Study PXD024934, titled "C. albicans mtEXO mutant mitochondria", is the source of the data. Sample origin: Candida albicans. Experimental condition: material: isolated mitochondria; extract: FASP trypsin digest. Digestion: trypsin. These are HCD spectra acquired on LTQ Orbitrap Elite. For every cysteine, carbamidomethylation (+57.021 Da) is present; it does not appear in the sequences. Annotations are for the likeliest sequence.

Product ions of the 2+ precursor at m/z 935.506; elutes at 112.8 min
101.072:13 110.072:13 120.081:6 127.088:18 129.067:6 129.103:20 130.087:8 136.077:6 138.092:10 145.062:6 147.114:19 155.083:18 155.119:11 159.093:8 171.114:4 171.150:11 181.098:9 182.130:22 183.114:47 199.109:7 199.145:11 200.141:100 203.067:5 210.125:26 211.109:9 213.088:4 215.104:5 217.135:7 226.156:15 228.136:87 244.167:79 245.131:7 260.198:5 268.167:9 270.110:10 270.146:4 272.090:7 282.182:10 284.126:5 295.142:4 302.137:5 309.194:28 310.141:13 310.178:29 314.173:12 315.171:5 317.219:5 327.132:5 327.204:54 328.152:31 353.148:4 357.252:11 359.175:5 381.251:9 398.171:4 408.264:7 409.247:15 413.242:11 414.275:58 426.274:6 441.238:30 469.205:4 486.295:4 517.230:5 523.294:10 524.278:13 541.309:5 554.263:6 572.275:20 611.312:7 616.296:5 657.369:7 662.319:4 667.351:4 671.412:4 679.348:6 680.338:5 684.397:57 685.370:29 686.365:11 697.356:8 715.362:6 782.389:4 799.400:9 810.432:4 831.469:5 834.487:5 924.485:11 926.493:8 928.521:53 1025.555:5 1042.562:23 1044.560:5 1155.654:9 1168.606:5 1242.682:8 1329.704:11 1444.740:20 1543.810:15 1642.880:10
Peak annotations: 101.072 [a1], 120.081 [immonium F], 129.103 [y1-H2O], 130.087 [y1-NH3], 147.114 [y1], 171.114 [int(PT-CO)], 171.150 [int(VV-CO)], 181.098 [int(PT-H2O)], 199.109 [int(PT)], 199.145 [int(VV)], 200.141 [a2], 203.067 [int(DS)], 210.125 [b2-H2O], 211.109 [b2-NH3], 215.104 [int(VD)], 217.135 [int(PF-CO)], 226.156 [y2-H2O], 228.136 [b2], 244.167 [y2], 245.131 [int(PF)], 284.126 [int(VDS-H2O)], 302.137 [int(VDS)], 309.194 [b3-H2O], 310.141 [int(PTE-H2O)], 310.178 [b3-NH3], 314.173 [int(VVD)], 327.204 [b3], 328.152 [int(PTE)], 357.252 [y3], 359.175 [int(NPF)], 408.264 [b4-H2O], 409.247 [b4-NH3], 413.242 [int(VVVD)], 426.274 [b4], 441.238 [int(PTEI)], 486.295 [y4], 523.294 [b5-H2O], 524.278 [b5-NH3], 572.275 [int(PFPTE)], 611.312 [b6-NH3], 684.397 [y6], 697.356 [b7-H2O], 715.362 [b7], 831.469 [y7], 924.485 [b9-H2O], 926.493 [precursor-H2O^2], 928.521 [y8], 1042.562 [y9], 1155.654 [y10], 1168.606 [b11-H2O], 1242.682 [y11], 1329.704 [y12], 1444.740 [y13], 1543.810 [y14], 1642.880 [y15]
Match: QVVVDSSLNPFPTEIPK
P(correct): 0.99
Elemental formula: C85H136N20O27; Matched intensity: 70%; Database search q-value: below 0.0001; Taxon: Candida albicans; Neutral mass: 1868.997 Da; Order taken from the database: Q1-V2, P12-T13